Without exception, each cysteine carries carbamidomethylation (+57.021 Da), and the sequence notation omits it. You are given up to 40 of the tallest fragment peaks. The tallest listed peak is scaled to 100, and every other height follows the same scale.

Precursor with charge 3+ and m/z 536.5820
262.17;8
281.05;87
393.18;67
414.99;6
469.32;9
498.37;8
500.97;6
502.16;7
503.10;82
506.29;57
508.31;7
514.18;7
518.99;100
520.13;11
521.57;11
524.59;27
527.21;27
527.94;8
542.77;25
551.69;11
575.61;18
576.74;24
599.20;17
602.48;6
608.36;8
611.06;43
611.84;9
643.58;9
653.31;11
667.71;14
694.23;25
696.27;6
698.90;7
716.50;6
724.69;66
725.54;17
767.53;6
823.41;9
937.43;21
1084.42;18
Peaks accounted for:
262.17,y2 +SR
393.18,y3 +M
506.29,y4 +I
653.31,y5 +F
767.53,y6 +N
498.37,y8^2 +VE
602.48,y10^2 +HA
667.71,y11^2 +M
696.27,y12^2 +G
551.69,b10^2
608.36,b11^2 +I
694.23,b7-H2O
823.41,b8-H2O
937.43,b9-H2O
469.32,b9-H2O^2
1084.42,b10-H2O
542.77,b10-H2O^2
599.20,b11-H2O^2
514.18,a5
Possible peptides:
  ESGMHAVENFIMSR: 99%
PTMs: none
Chemical formula: C67H106N20O22S2
Monoisotopic mass: 1606.7232 Da
Bonds covered: 9 of 13
Protein match: Uncharacterized protein (NWMN_0575, A0A0H3K6J3)
Measured neutral mass: 1606.724 Da
Residues the ladder does not order: E1-S2, H5-A6, V7-E8, S13-R14

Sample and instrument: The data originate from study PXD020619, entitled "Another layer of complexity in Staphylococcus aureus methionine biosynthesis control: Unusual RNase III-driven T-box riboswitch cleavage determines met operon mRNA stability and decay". The sample was taken from Staphylococcus aureus subsp. aureus str. Newman. Sample details: strain: Newman; material: cells; medium: chemically defined medium without methionine; treatment: methionine addition after methionine deprivation; dose: 10 mM methionine; time: 240 min after methionine addition; method: Orbitrap Elite, label-free. Proteins were cut into peptides with trypsin. Fragmentation was carried out by CID. Low-resolution MS/MS; allow 0.5 m/z on fragment masses.